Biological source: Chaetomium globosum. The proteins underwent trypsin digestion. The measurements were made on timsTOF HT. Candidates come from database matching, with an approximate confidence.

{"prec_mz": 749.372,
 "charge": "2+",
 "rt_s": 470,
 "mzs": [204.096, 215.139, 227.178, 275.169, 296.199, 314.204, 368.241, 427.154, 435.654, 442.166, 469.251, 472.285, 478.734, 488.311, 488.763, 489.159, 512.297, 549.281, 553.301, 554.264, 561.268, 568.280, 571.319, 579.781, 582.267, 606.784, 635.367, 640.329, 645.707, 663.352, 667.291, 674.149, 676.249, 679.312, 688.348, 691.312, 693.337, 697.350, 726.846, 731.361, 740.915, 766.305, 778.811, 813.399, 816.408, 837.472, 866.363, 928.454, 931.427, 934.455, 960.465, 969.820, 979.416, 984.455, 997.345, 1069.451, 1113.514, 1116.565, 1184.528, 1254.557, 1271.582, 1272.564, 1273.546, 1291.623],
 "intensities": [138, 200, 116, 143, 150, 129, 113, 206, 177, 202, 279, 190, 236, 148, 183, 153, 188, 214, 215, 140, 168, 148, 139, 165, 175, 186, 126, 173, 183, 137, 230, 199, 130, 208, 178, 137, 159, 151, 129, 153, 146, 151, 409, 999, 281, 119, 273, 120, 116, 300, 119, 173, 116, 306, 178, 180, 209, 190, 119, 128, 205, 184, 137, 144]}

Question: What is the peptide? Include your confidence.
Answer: LLSAEGNPYFMAGK 99%

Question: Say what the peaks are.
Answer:
227.178  b2+
275.169  y3+
296.199  b3-H2O+
314.204  b3+
553.301  b6-H2O+
571.319  b6+
667.291  int. PYFMAG
813.399  y7+
928.454  b9-NH3+
984.455  y9+
1113.514  y10+
1184.528  y11+
1254.557  y12-NH3+
1271.582  y12+

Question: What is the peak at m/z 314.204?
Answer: The peak at m/z 314.204 belongs to b3+, i.e. the first 3 residues (LLS), charge 1+.

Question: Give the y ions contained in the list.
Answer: y3, y7, y9, y10, y11 and y12.

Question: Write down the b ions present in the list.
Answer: b2, b3 and b6.

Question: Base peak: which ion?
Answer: Peak at m/z 813.399, assigned y7+: the last 7 residues (PYFMAGK), charge 1+.